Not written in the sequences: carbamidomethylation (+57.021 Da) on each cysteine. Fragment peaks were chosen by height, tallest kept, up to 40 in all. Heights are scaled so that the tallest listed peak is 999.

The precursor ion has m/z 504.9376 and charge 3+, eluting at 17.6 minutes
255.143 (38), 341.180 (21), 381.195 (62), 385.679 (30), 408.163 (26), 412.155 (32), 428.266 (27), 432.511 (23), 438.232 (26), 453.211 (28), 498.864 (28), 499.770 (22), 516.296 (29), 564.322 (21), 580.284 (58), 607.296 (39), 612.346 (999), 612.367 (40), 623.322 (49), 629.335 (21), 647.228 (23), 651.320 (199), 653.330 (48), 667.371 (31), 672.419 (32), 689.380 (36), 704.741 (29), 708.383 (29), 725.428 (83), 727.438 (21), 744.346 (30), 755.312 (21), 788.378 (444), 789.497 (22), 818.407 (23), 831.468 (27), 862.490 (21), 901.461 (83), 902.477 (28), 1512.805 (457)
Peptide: HGGVQTAHIPSGVPR, good, 90%
Modifications: none
Theoretical neutral mass: 1511.7957 Da
Error: -3.1 ppm
Intensity explained: 76%
Bond coverage: 6 of 14
Precursor neutral mass: 1511.791 Da
Explained peaks:
- 255.14: y2-NH3
- 341.18: internal-PSGV
- 428.27: y4
- 438.23: internal-PSGVP
- 499.77: b10^2
- 580.28: b6
- 612.35: y6
- 623.32: a7
- 651.32: b7
- 725.43: y7
- 788.38: b8
- 862.49: y8
- 901.46: b9
- 1512.81: prec

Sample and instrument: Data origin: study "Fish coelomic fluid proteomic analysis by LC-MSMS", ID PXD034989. Sample conditions: organism: Oncorhynchus mykiss. Proteolysis was carried out with trypsin. The peptides were measured on timsTOF Pro.